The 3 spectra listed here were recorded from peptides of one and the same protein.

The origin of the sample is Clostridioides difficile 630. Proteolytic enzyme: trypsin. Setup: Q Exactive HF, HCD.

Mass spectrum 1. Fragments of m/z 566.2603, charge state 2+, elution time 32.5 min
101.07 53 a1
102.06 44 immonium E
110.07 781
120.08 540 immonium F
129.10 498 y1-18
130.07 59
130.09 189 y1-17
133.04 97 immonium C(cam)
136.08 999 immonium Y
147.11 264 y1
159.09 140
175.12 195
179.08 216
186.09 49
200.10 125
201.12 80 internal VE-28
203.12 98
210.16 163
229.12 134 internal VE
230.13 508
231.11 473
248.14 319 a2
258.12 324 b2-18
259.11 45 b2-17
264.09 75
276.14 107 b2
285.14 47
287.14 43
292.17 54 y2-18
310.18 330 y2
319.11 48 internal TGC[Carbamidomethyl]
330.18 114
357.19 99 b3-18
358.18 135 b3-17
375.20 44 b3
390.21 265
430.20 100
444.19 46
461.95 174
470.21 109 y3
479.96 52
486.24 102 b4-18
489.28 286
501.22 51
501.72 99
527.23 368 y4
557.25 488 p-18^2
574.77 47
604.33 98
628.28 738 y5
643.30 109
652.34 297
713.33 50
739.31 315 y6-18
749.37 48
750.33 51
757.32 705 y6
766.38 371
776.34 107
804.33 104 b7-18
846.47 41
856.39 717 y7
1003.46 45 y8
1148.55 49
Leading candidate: QFVETGC[Carbamidomethyl]YK
Est. probability: 0.99
Next best: none

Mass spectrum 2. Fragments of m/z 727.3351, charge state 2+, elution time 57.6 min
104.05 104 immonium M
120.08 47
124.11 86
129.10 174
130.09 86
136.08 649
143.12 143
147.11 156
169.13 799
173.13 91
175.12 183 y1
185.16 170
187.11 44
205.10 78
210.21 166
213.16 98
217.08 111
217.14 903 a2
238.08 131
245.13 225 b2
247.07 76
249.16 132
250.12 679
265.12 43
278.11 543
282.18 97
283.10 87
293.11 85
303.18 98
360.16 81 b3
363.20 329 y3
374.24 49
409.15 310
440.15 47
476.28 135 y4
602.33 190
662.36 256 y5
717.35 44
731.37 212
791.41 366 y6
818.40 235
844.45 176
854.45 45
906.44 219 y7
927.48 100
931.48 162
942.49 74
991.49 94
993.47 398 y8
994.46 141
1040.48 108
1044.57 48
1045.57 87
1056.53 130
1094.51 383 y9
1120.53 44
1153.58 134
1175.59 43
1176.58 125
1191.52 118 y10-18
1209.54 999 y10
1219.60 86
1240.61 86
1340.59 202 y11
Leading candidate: IMDTSDEWISTR
Est. probability: 0.99
Next best: none

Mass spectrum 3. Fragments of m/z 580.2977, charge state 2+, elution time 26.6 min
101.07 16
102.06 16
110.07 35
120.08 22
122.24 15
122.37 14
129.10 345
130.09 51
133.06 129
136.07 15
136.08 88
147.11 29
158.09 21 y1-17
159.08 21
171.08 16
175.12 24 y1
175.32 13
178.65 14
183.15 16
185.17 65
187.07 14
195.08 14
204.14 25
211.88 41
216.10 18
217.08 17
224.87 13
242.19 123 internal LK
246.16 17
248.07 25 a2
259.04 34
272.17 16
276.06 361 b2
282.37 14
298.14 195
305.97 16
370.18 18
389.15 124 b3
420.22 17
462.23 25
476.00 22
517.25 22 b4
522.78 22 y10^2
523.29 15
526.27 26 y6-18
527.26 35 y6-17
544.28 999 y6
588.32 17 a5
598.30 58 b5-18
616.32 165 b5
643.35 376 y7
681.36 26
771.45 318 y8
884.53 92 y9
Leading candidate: DC[Carbamidomethyl]LKVPAGGSR
Est. probability: 0.99
Next best: none

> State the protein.
Beta-ketoacyl-[acyl-carrier-protein] synthase III (fabH, Q18B40).

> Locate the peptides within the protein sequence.
IMDTSDEWISTR (27-38), QFVETGCYK (126-134), DCLKVPAGGSR (189-199).

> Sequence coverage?
Coverage 10% (32/328 residues).